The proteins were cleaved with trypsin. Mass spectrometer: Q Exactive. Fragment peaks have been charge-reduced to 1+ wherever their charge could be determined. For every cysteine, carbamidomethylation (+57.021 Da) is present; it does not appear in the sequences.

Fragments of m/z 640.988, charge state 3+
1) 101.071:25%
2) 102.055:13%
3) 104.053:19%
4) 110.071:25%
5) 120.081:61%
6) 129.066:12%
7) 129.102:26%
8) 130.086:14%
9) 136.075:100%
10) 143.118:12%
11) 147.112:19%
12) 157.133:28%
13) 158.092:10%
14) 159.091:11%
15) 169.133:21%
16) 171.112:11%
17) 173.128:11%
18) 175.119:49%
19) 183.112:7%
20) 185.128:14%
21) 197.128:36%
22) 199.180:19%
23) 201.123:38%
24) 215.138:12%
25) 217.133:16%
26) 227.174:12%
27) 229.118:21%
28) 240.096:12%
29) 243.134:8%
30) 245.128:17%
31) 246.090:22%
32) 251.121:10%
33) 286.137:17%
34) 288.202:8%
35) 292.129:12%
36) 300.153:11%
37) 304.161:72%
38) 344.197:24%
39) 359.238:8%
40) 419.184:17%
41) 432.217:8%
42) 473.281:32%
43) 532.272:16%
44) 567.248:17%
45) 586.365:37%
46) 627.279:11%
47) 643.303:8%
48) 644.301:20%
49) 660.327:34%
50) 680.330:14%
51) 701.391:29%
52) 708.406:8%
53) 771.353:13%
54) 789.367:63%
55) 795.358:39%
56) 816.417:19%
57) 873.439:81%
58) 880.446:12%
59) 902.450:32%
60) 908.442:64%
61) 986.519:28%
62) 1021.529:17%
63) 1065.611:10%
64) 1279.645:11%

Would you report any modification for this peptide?
No modifications to list.

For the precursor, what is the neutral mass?
Evaluating 3 × (m/z − 1.00728) gives 1919.942 Da.

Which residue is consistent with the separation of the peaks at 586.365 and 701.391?
Difference 115.026, in line with aspartate (D) (residue mass 115.027).

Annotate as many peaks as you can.
Imm-Y	136.075
y8	873.439
y1	175.119
y5	586.365
y4	473.281
y6	701.391
y9	986.519
Imm-Q	101.071
b2	246.090
b6	644.301
Imm-M	104.053
y7	816.417
internal-GLD	286.137
b6-17	627.279
y1-17	158.092
y2	288.202
y3	359.238

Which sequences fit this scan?
1) MNLGLDYQLGDDINALR: 0.99